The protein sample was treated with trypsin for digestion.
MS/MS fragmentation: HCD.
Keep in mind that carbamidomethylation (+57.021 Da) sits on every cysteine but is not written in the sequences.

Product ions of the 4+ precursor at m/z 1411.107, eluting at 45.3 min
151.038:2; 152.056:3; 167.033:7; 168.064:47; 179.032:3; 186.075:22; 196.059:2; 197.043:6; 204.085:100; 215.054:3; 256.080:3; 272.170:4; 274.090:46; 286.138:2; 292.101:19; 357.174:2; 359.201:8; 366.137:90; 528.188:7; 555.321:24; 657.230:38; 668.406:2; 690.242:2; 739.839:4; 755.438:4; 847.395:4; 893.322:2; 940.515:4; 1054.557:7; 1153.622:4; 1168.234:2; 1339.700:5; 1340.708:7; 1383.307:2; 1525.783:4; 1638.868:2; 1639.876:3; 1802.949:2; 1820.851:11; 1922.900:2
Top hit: not identified
Measured neutral mass: 5640.399 Da